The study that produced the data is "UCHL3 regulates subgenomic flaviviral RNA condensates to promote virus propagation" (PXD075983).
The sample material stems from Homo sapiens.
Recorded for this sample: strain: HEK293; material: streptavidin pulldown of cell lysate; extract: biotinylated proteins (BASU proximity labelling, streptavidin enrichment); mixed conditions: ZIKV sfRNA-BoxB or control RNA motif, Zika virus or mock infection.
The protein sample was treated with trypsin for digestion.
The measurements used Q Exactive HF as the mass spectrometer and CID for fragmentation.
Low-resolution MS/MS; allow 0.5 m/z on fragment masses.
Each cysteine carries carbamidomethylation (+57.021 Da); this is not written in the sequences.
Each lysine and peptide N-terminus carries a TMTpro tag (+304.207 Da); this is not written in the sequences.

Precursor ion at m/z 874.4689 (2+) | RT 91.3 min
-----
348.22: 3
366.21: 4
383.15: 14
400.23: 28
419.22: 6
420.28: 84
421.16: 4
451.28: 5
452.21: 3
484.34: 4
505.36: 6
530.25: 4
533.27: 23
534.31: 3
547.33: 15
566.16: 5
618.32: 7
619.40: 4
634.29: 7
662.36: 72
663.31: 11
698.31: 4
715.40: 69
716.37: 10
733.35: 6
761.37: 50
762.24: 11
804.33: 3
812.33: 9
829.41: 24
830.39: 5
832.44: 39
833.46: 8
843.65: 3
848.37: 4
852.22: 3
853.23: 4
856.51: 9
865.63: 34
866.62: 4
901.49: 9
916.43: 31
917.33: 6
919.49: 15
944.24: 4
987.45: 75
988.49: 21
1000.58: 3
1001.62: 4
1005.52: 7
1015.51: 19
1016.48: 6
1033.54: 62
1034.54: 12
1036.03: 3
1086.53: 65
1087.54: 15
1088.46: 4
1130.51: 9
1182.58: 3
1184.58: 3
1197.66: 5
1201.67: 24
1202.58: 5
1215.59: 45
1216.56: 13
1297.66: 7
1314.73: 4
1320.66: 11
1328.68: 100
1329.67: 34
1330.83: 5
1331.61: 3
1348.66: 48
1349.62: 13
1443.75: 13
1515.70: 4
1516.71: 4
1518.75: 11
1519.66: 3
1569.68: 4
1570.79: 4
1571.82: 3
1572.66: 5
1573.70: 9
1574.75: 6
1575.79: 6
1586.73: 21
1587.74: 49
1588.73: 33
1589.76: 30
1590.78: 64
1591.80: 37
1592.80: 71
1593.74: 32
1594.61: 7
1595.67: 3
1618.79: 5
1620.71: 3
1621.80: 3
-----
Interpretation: DIEVASNPAFPQR
Confidence: confident
Modified residues: only the fixed ones
Chemical formula: C71[13C]7H123N19[15N]2O24
Calculated monoisotopic mass: 1746.9225 Da
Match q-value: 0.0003
Protein's organism: Homo sapiens
Measured neutral mass: 1746.923 Da
Stretches of unproven order: P11-Q12
Fragment assignments: y12 = 1328.68, b1 = 420.28, y9 = 987.45, b3 = 662.36, y6 = 715.40, y10 = 1086.53, b7 = 1033.54, b4 = 761.37, b10 = 1348.66, y11 = 1215.59, b5 = 832.44, y12 iso1 = 1329.67, precursor-H2O^2+ = 865.63, y8 = 916.43, y3 = 400.23, y7 = 829.41, b9 = 1201.67, b2 = 533.27, y9 iso1 = 988.49, b7-H2O = 1015.51, b6 = 919.49, y10 iso1 = 1087.54, y4 = 547.33, y3-NH3 = 383.15, y11 iso1 = 1216.56, b10 iso1 = 1349.62, b7 iso1 = 1034.54, b3 iso1 = 663.31, a10 = 1320.66, b4 iso1 = 762.24, y6 iso1 = 716.37, b12 = 1573.70, b6-H2O = 901.49, y7-NH3 = 812.33, b8 = 1130.51, b5 iso1 = 833.46, y5 = 618.32, a3 = 634.29, a7 = 1005.52, y8 iso1 = 917.33, a4 = 733.35, a2 = 505.36, b12 iso1 = 1574.75, y7 iso1 = 830.39, b9 iso1 = 1202.58, y11-H2O = 1197.66, b1 iso1 = 421.16, y6-NH3 = 698.31, y5 iso1 = 619.40, y4-NH3 = 530.25, b9-NH3 = 1184.58, b2 iso1 = 534.31